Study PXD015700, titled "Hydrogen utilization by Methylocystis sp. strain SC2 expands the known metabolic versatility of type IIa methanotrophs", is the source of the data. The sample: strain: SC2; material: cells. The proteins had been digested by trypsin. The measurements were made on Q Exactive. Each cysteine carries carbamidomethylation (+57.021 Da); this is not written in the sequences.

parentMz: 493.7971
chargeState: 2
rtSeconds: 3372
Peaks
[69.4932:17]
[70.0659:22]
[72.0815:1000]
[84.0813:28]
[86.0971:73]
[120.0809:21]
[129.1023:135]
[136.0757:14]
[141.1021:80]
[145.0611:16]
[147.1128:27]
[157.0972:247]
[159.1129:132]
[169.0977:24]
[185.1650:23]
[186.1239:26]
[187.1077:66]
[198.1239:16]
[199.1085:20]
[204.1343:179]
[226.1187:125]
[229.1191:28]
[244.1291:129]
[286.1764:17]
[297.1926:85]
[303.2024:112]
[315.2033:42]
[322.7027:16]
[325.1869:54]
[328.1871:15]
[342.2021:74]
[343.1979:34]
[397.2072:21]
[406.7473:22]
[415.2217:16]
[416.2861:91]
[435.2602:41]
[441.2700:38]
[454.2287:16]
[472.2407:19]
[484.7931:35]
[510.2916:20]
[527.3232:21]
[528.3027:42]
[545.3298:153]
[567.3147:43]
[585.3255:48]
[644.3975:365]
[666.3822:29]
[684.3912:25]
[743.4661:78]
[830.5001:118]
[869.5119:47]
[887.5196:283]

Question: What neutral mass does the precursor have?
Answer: The m/z less the proton mass (1.00728), all multiplied by 2, is 985.580 Da.

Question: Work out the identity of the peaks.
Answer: 147.1128 y1 | 204.1343 y2 | 303.2024 y3 | 416.2861 y4 | 545.3298 y5 | 644.3975 y6 | 322.7027 y6²⁺ | 743.4661 y7 | 830.5001 y8 | 887.5196 y9 | 157.0972 b2 | 244.1291 b3 | 343.1979 b4 | 684.3912 b7 | 186.1239 y2-H2O | 187.1077 y2-NH3 | 286.1764 y3-NH3 | 527.3232 y5-H2O | 528.3027 y5-NH3 | 406.7473 y8-H2O²⁺ | 869.5119 y9-H2O | 435.2602 y9-H2O²⁺ | 226.1187 b3-H2O | 325.1869 b4-H2O | 666.3822 b7-H2O | 129.1023 a2 | 315.2033 a4 | 484.7931 p-H2O²⁺ | 145.0611 int GS | 229.1191 int VE | 328.1871 int VVE | 342.2021 int VEL | 415.2217 int SVVE | 441.2700 int VVEL | 72.0815 imm(V) | 84.0813 imm(K-NH3) | 86.0971 imm(L/I)

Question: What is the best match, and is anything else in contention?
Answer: VGSVVELVGK
Posterior probability: 0.99

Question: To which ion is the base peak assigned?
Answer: That's imm(V) at m/z 72.0815, in other words the immonium ion of valine.

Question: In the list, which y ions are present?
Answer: y1, y2, y3, y4, y5, y6, y7, y8 and y9.

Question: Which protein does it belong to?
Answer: Electron transfer flavoprotein subunit beta (F7D13_09250, A0ABX6EHG5, Methylocystis rosea), residues 232 to 241.

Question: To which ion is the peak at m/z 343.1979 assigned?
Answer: For m/z 343.1979, the assignment is b4: the first 4 residues (VGSV), charge 1+.